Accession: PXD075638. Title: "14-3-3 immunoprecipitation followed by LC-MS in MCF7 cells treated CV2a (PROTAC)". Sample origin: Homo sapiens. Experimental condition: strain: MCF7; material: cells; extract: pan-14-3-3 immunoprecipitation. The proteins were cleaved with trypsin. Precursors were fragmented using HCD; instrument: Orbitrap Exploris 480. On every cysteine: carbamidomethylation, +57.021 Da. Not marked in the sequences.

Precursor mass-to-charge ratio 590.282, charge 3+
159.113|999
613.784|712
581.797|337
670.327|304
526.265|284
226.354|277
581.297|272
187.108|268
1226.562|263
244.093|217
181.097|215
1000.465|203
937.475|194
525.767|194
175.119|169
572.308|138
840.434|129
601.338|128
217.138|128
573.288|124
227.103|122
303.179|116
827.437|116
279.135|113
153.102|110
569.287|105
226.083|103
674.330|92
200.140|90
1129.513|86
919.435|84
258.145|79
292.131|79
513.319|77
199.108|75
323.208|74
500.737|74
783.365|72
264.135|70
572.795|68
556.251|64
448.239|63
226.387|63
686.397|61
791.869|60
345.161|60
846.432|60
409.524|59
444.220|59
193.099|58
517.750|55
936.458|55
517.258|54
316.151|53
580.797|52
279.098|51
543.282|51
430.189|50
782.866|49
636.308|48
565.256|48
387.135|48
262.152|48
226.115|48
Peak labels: 175.119 is y1, 303.179 is y2, 670.327 is y5, 840.434 is y7, 1000.465 is y8, 500.737 is y8(2+), 1129.513 is y9, 565.256 is y9(2+), 1226.562 is y10, 613.784 is y10(2+), 791.869 is y13(2+), 187.108 is b2, 316.151 is b3, 543.282 is b5, 556.251 is y9-H2O(2+), 782.866 is y13-H2O(2+), 159.113 is a2, 199.108 is int PE-CO, 226.083 is int EN-H2O, 227.103 is int PE, 244.093 is int EN, 387.135 is int PEC, 783.365 is y13-H2O(2+) isotope
Putative IDs:
  SVENLPECGITHEQR	99%
Mods: only the fixed ones
Elemental formula: C72H117N23O27S
Calculated mass: 1767.8210 Da
Matched intensity: 49%
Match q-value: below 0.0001
Organism: Homo sapiens
Precursor neutral mass: 1767.824 Da